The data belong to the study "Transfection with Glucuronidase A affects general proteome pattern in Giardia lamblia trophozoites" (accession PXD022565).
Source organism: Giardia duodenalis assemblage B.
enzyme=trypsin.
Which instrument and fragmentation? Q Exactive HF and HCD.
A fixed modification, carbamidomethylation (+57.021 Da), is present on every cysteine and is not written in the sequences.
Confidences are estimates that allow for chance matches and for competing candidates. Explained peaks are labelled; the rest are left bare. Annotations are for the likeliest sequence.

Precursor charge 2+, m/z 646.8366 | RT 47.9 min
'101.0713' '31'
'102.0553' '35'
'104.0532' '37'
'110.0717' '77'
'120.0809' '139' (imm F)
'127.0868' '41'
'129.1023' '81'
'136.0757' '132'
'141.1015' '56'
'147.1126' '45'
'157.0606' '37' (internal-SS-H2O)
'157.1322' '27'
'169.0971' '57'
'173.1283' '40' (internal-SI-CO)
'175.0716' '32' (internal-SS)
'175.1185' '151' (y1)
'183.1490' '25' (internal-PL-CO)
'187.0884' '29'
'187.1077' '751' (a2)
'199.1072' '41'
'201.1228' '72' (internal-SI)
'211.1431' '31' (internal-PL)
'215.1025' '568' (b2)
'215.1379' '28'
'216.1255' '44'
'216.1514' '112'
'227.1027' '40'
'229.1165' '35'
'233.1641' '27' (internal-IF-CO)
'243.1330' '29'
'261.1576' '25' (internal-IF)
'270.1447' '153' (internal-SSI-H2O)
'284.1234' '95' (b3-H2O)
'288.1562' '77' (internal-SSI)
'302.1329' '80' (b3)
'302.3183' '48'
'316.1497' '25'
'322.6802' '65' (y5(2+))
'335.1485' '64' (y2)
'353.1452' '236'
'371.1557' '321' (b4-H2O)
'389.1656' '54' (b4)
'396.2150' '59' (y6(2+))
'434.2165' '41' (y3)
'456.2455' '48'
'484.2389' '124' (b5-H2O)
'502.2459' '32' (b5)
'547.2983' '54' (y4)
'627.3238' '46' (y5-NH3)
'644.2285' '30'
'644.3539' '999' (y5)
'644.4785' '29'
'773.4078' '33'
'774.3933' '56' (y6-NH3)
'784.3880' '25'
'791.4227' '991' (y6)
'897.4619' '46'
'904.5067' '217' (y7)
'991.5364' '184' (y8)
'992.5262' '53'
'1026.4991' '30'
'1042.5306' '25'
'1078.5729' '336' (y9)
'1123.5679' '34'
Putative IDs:
1. DVSSIFPLVCR (prob. 0.99)
PTMs: only the fixed ones
Share of listed intensity explained: 78%
Protein: Beta adaptin (QR46_1580, A0A132NWF1)
Position in protein: 48-58
Taxon: Giardia duodenalis
Precursor neutral mass: 1291.659 Da
Order taken from the database: D1-V2